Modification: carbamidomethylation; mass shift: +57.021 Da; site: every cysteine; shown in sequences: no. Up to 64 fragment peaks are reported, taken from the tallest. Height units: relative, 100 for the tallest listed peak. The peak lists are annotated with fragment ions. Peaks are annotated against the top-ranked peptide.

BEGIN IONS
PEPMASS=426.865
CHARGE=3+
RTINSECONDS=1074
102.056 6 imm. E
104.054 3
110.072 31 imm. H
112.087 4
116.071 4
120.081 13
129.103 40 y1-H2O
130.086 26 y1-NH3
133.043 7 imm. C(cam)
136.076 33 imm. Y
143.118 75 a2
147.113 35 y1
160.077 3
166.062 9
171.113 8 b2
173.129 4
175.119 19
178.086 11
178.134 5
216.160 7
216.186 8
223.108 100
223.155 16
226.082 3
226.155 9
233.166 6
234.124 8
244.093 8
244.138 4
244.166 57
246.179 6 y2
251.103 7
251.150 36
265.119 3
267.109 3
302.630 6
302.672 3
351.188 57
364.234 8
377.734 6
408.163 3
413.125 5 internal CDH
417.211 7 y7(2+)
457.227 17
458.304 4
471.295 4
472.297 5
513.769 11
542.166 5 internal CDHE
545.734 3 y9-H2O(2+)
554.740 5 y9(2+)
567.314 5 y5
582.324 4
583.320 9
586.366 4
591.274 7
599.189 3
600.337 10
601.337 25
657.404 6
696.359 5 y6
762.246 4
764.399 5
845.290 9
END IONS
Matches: {"GICDHEGYTVK": "confident, 99%"}
Modifications: only the fixed ones; Elemental formula: C54H83N15O19S; Cleavages seen: 6 of 10; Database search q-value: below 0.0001; Source protein: Aspartate aminotransferase (EmuJ_000778900, A0A068Y5Z4); Protein positions: 170-180; Protein's organism: Echinococcus multilocularis; Neutral mass: 1277.573 Da; Order not shown by the fragments: G1-I2, C3-D4, G7-T9

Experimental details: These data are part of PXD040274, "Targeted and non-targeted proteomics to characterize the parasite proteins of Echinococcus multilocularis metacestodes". The specimen is from Echinococcus multilocularis. Vesicle tissue lysed in 8 M urea, reduced, alkylated, short SDS-PAGE, lane cut into five slices, in-gel trypsin digestion; nanoLC C18 40-min gradient on Q Exactive, data-dependent top-10 label-free acquisition. Sample conditions: material: metacestode vesicle tissue; method: nanoLC C18, Q Exactive, data-dependent label-free. Peptides were generated by digestion with trypsin. These are HCD spectra.